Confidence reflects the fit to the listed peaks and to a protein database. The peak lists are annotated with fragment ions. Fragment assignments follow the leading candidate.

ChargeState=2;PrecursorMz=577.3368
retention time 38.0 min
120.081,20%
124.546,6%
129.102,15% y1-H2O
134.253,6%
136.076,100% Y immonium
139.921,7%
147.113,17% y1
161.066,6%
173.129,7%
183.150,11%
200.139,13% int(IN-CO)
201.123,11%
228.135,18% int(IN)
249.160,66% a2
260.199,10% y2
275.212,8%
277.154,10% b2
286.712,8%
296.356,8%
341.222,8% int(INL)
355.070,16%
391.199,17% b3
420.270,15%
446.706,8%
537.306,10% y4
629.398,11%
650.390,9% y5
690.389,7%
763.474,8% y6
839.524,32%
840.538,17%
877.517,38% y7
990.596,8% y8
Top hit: YINLINYLK 99%
Mods: none
Chemical formula: C56H88N12O14
Mass error: +4.1 ppm
Observed mass: 1152.659 Da

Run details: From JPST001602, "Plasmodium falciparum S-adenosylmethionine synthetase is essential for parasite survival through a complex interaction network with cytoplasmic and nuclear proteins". Sample details: organism: Plasmodium falciparum; strain: NF54; extract: streptavidin pull-down of biotinylated proteins; method: nanoLC-MS/MS Orbitrap Exploris 480 DDA positive mode. The proteins underwent trypsin digestion. Note that fragmentation was by HCD.